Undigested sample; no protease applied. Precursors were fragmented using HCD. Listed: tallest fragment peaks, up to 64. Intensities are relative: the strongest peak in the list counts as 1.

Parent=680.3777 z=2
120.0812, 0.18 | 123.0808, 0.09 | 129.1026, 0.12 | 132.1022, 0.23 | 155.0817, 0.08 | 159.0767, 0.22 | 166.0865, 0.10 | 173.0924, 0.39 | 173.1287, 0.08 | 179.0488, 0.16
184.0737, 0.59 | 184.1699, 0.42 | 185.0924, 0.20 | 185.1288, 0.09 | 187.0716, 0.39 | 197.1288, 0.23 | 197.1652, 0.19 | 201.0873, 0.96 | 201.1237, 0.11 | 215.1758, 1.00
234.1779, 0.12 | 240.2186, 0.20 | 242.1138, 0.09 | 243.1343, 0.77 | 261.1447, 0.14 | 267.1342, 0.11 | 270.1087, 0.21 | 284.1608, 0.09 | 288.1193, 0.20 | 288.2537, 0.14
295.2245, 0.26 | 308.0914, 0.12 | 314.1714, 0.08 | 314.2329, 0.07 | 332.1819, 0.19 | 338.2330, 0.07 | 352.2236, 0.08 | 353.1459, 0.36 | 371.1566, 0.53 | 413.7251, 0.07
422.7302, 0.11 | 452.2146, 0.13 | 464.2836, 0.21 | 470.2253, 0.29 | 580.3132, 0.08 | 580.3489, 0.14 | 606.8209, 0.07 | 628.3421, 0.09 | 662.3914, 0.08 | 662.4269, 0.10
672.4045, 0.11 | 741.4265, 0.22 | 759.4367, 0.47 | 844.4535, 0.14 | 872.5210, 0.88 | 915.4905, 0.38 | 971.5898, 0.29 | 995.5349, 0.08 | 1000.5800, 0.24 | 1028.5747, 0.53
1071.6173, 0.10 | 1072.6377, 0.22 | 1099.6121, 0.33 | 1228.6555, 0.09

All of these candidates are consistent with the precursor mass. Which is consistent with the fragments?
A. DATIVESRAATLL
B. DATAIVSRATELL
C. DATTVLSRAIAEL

DATTVLSRAIAEL, choice C.

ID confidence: very high
Explained peaks:
ion	m/z
y1	132.1022
int(AT-H2O)	155.0817
a2	159.0767
int(AT)	173.0924
int(TV-CO)	173.1287
int(AI)	185.1288
b2	187.0716
int(AE)	201.0873
int(TV)	201.1237
y2-H2O	243.1343
y2	261.1447
b3-H2O	270.1087
b3	288.1193
y3-H2O	314.1714
y3	332.1819
b4-H2O	371.1566
b8-H2O++	413.7251
b8++	422.7302
b5-H2O	470.2253
y6	672.4045
y7-H2O	741.4265
y7	759.4367
b8	844.4535
y8	872.5210
b9	915.4905
y9	971.5898
a10	1000.5800
b10	1028.5747
a11	1071.6173
y10	1072.6377
b11	1099.6121
b12	1228.6555